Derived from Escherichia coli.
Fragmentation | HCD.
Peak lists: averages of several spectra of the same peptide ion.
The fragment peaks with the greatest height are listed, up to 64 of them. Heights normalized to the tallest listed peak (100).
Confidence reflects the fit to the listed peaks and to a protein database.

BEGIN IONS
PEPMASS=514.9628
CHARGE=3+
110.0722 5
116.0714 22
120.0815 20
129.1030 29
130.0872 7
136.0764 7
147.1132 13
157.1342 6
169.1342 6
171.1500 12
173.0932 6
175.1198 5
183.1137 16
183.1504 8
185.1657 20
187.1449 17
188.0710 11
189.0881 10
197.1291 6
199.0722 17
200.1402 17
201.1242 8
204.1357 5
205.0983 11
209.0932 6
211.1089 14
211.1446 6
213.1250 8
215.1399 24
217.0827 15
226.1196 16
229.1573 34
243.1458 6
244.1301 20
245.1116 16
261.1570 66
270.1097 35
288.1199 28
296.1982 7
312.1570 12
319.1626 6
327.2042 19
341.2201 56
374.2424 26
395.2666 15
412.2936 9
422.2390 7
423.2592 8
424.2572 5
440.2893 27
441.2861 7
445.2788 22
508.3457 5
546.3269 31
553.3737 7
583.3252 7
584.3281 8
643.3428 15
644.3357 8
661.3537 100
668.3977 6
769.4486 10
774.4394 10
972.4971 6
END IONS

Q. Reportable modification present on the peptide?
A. Negative.

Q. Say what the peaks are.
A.
| m/z | ion |
|---|---|
| 147.1132 | y1 +K |
| 261.1570 | y2 +N |
| 374.2424 | y3 +I |
| 445.2788 | y4 +A |
| 546.3269 | y5 +T |
| 661.3537 | y6 +D |
| 774.4394 | y7 +I |
| 341.2201 | b3 +LNL |
| 440.2893 | b4 +V |
| 553.3737 | b5 +L |
| 668.3977 | b6 +D |
| 769.4486 | b7 +T |
| 129.1030 | y1-H2O |
| 130.0872 | y1-NH3 |
| 243.1458 | y2-H2O |
| 244.1301 | y2-NH3 |
| 643.3428 | y6-H2O |
| 972.4971 | y9-H2O |
| 211.1089 | b2-NH3 |
| 423.2592 | b4-NH3 |
| 200.1402 | a2 |
| 412.2936 | a4 |
| 173.0932 | int. TA |
| 187.1449 | int. TI-CO |
| 189.0881 | int. DT-CO |
| 197.1291 | int. TI-H2O |
| 199.0722 | int. DT-H2O |
| 215.1399 | int. TI |
| 217.0827 | int. DT |
| 270.1097 | int. DTA-H2O |
| 288.1199 | int. DTA |
| 327.2042 | int. NLV |
| 424.2572 | b4-NH3 iso1 |
| 441.2861 | b4 iso1 |
| 644.3357 | y6-H2O iso1 |

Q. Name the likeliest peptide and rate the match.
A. LNLVLDTIDTAINK, probability 0.99

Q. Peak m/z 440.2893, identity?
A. Assignment for m/z 440.2893: b4, i.e. the first 4 residues (LNLV), charge 1+.

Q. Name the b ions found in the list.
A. b3, b4, b5, b6 and b7.

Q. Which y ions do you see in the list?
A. y1, y2, y3, y4, y5, y6 and y7.

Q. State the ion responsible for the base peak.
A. m/z 661.3537 is identified as y6, representing the last 6 residues (DTAINK), charge 1+.